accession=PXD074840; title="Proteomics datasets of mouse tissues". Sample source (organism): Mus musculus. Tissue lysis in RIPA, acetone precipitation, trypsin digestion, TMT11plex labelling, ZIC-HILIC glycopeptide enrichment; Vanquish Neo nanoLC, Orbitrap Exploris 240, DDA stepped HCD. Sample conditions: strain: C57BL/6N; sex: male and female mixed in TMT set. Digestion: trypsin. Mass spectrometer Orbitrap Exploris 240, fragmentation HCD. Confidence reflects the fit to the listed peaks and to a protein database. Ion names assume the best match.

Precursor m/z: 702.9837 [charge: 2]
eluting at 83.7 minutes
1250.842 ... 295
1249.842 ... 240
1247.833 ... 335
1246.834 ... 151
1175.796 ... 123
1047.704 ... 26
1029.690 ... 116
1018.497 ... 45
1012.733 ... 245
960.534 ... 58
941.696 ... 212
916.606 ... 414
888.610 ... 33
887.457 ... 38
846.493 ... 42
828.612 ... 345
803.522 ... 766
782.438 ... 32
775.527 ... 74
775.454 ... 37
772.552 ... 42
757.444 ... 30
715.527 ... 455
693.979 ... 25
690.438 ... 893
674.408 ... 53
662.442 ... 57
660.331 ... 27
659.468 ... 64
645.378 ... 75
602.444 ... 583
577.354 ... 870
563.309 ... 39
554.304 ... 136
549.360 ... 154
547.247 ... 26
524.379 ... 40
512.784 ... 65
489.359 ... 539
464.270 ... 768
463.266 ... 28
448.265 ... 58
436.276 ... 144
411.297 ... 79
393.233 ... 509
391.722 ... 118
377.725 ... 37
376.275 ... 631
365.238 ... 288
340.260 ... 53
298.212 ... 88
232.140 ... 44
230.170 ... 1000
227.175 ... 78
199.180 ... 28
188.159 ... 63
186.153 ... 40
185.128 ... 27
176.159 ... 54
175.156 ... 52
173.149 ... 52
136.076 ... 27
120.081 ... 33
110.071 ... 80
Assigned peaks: {"y1+": 376.275, "y2+": 489.359, "y3+": 602.444, "y4+": 715.527, "y5+": 828.612, "y6+": 941.696, "y7+": 1012.733, "b1+": 393.233, "b2+": 464.270, "b3+": 577.354, "b4+": 690.438, "b5+": 803.522, "b6+": 916.606, "b7+": 1029.690, "a1+": 365.238, "a2+": 436.276, "a3+": 549.360, "a4+": 662.442, "a5+": 775.527, "a6+": 888.610, "parent-H2O++": 693.979, "internal-AI": 185.128, "internal-IL-CO": 199.180, "internal-IL": 227.175, "internal-AIL": 298.212, "internal-ILL": 340.260, "internal-AILL": 411.297, "imm. Y": 136.076, "intact tag": 230.170}
Rank 1: [TMT6plex]-YAILLLLK[TMT6plex]
Probability: 0.50
Also possible: [TMT6plex]-YALLLLLK[TMT6plex] (confidence 0.50)
The sequence fits with Ile and with Leu.
Probable second peptide in the scan: [TMT6plex]-SALSGHLETVILGLLK[TMT6plex] (3+, m/z 703.78): b5+ 645.378, y4+ 659.468, y5+ 772.552, b6+ 782.438